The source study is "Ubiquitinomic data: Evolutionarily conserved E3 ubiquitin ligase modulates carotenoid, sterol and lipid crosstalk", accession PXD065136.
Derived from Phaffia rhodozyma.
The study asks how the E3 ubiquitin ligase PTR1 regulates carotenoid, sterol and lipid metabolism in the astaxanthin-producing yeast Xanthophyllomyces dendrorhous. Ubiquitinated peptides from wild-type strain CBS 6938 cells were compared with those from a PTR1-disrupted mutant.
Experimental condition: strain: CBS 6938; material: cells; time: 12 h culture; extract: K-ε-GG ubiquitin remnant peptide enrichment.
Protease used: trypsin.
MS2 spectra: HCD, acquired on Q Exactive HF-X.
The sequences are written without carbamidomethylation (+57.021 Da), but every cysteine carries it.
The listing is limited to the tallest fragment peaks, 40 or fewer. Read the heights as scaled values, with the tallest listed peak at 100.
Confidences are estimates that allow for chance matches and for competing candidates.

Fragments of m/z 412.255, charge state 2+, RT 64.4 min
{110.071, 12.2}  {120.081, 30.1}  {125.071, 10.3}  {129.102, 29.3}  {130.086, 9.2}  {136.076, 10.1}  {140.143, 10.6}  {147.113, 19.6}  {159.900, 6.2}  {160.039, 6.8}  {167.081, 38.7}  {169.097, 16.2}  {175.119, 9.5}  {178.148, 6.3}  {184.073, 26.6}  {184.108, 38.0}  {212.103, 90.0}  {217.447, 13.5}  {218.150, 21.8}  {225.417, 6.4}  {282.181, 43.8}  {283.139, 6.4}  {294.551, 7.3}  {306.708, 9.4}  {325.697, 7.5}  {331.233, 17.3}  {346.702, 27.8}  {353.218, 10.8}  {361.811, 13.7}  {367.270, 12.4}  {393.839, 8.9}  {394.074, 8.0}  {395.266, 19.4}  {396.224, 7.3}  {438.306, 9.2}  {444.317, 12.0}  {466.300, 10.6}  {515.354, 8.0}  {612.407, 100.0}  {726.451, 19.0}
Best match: PNPALLAK
Confidence: almost certain, 99%
Elemental formula: C38H66N10O10
Matched intensity: 62%
Bond coverage: 7 of 7
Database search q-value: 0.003
From protein: Mbf1-domain-containing protein (A0A0F7SQ58)
Protein positions: 120-127
Precursor neutral mass: 822.495 Da
Termini: one end was not made by the enzyme
Stretches of unproven order: none
Ion assignments: y6 = 612.407, b2 = 212.103, PAL internal = 282.181, a2 = 184.108, y1-H2O = 129.102, y2 = 218.150, y1 = 147.113, PALL internal = 395.266, y7 = 726.451, y3 = 331.233, PA internal = 169.097, y4 = 444.317, PALLA internal = 466.300, y6^2 = 306.708, y1-NH3 = 130.086, y5 = 515.354, NPAL internal = 396.224, NPA internal = 283.139